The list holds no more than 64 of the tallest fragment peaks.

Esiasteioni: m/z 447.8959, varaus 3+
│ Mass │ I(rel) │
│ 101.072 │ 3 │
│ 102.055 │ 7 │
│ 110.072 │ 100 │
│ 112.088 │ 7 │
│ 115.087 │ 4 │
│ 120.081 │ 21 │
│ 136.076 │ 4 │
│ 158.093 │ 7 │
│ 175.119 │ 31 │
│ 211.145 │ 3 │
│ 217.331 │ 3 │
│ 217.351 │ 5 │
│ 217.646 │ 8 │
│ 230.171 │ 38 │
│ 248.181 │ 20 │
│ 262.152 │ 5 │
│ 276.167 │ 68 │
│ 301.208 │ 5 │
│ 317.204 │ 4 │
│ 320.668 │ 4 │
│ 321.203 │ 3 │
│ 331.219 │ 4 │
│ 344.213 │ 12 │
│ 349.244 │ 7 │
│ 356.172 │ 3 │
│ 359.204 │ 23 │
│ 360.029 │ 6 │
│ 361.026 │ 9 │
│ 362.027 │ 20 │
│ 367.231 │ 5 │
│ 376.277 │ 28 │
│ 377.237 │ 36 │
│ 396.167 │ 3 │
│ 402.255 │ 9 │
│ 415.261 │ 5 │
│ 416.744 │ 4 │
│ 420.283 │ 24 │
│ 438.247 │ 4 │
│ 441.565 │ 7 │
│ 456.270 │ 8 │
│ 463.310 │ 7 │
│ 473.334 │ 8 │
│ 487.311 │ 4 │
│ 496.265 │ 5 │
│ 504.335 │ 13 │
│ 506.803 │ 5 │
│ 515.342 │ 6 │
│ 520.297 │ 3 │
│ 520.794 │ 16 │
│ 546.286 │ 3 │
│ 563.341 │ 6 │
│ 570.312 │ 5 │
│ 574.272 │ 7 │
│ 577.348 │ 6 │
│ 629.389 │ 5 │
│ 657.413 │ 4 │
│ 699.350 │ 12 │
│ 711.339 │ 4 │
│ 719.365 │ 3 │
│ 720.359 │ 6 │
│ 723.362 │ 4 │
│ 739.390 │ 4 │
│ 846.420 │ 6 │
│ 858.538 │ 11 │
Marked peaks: [(175.119, "y1 +R"), (262.152, "y2 +S"), (359.204, "y3 +P"), (496.265, "y4 +H"), (344.213, "b1 +(tmt)-N"), (570.312, "b3 +PE"), (699.350, "b4 +E"), (846.420, "b5 +F"), (158.093, "y1-NH3"), (102.055, "immonium E"), (110.072, "immonium H"), (112.088, "immonium R-NH3"), (120.081, "immonium F"), (230.171, "tag ion")]
Matches: {"(tmt)-NPEEFHPSR": "99%"}
Mods: a TMT 6/10/11-plex tag on the N-terminus | Calculated monoisotopic mass: 1340.6676 Da | Precursor mass error: -1.3 ppm | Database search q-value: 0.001 | Source protein: Cytochrome P450 (Cyp2s1, D4A820) | Protein's organism: Rattus norvegicus | Observed mass: 1340.666 Da | Stretches of unproven order: P2-E3

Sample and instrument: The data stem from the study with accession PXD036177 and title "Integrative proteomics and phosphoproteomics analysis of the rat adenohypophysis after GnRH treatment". The sample was prepared from Rattus norvegicus. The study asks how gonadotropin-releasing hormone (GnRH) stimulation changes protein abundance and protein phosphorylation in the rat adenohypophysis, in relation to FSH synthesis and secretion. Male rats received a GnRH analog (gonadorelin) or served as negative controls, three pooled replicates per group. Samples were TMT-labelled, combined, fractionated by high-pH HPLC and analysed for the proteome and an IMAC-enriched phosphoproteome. The sample: material: adenohypophysis; multiplexed conditions: negative control and GnRH (gonadorelin) treated. The peptides come from proteins digested with trypsin. MS instrument: Q Exactive HF | fragmentation: HCD.